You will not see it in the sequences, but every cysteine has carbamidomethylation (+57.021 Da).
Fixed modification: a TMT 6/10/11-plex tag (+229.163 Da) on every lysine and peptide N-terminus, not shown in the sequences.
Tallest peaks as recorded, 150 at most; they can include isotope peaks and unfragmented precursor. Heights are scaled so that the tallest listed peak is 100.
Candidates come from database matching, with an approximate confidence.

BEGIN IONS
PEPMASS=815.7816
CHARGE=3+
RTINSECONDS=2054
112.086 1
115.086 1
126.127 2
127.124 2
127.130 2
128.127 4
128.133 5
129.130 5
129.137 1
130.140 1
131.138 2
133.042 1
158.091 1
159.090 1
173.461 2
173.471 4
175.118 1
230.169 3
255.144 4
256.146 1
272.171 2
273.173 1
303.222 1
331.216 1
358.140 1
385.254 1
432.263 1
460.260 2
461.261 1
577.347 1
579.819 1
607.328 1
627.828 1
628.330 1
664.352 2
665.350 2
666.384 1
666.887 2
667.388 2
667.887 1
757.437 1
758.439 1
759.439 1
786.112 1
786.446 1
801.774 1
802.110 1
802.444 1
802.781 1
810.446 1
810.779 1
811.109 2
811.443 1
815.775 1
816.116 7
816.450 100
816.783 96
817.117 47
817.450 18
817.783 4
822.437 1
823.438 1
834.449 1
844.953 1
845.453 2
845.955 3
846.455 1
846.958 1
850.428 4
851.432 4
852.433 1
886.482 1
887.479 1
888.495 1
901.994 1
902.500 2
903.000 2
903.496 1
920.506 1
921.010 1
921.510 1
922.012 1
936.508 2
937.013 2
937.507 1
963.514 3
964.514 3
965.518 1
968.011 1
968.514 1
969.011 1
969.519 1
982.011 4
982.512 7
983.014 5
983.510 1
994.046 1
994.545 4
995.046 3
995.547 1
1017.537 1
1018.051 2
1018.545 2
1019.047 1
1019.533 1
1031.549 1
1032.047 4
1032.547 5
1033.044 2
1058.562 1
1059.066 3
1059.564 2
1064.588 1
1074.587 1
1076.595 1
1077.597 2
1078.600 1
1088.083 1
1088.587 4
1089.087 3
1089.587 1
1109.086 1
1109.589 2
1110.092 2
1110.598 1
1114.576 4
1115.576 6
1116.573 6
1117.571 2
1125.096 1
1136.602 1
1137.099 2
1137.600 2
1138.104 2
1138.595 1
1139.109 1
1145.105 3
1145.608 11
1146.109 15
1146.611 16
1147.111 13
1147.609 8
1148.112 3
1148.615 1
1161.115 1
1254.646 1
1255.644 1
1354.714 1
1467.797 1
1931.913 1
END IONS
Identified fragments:
mz,ion
175.118,y1
272.171,y2
385.254,y3
757.437,y6
886.482,y7
1017.537,y8
1114.576,y9
331.216,b1
460.260,b2
607.328,b3
664.352,b4
850.428,b5
963.514,b6
1076.595,b7
666.384,b9++
844.953,b12++
158.091,y1-NH3
255.144,y2-NH3
303.222,a1
432.263,a2
822.437,a5
358.140,int(PME)
112.086,immonium R-NH3
133.042,immonium C(cam)
159.090,immonium W
230.169,tag ion
126.127,reporter ion
127.124,reporter ion
127.130,reporter ion
128.127,reporter ion
128.133,reporter ion
129.130,reporter ion
129.137,reporter ion
130.140,reporter ion
131.138,reporter ion
256.146,y2-NH3 isotope
273.173,y2 isotope
461.261,b2 isotope
665.350,b4 isotope
823.438,a5 isotope
851.432,b5 isotope
852.433,b5 2nd isotope
887.479,y7 isotope
964.514,b6 isotope
965.518,b6 2nd isotope
Best match: TEFGWLLVRPMEICVIPR
Reliability: near certain, 99%
Error: -1.9 ppm | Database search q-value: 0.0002 | Source protein: homogentisate 1,2-dioxygenase (CTHT_0044520, G0S946) | Location: 178-195 | Protein's organism: Chaetomium thermophilum | Order not shown by the fragments: V8-R9, I13-V15

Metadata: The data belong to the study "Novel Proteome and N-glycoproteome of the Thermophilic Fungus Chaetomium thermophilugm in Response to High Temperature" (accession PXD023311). The sample analysed here came from Thermochaetoides thermophila. Experimental condition: strain: CGMCC 3.17990; material: mycelium; medium: CCM medium; time: 3 days growth; temperature: 30, 50 and 55 °C mixed in one TMT set; fraction: 15. Protease: trypsin. Fragment spectra were generated by HCD and measured on Q Exactive Plus.